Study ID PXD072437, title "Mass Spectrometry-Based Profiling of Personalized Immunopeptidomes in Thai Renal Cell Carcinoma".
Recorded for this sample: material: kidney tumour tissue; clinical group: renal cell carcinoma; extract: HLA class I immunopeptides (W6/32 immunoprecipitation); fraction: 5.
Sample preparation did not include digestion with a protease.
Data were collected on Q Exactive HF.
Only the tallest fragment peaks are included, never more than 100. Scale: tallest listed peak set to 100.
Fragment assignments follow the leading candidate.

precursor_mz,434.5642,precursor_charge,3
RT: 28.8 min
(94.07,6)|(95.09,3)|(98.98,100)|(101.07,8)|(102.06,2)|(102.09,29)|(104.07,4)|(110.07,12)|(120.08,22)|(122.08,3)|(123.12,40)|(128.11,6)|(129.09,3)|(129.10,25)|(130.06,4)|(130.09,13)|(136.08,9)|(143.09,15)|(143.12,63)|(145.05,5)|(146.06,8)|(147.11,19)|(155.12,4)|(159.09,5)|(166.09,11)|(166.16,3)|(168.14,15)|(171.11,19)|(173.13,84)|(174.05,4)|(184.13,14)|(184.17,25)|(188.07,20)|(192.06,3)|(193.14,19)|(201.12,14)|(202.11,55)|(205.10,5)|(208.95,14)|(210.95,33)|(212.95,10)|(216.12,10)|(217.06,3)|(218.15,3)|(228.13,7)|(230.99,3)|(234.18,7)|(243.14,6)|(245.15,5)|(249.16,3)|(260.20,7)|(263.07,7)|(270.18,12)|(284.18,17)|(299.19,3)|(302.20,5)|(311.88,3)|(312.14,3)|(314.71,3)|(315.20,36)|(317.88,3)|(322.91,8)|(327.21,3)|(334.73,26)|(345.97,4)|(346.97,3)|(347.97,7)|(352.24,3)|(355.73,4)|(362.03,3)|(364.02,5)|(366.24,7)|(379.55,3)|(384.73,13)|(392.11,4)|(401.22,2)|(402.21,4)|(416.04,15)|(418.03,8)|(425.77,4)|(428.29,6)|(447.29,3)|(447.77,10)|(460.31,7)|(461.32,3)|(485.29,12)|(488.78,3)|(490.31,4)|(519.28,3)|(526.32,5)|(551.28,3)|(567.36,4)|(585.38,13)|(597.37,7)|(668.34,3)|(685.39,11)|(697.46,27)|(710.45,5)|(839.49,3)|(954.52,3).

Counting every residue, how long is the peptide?
Residues: 11.

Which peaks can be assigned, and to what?
  102.06 imm(E)
  110.07 imm(H)
  129.10 y1-H2O
  130.09 y1-NH3
  147.11 y1
  173.13 a2
  201.12 b2
  260.20 y2
  299.19 y5(2+)
  355.73 y6(2+)
  460.31 y4
  461.32 y4 13C
  519.28 y9-CH4SO(2+)
  551.28 y9(2+)
  597.37 y5
  710.45 y6
  839.49 y7
  954.52 y8

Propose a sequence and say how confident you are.
TVM(ox)DEIHTVLK
Est. probability: 99%

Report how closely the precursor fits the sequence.
The m/z calculates to 434.5638, so the error is +0.8 ppm.

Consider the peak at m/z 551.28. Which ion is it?
m/z 551.28, ion y9(2+), the last 9 residues (MDEIHTVLK), charge 2+.

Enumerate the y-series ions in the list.
y1, y2, y4, y5, y6, y7, y8 and y9.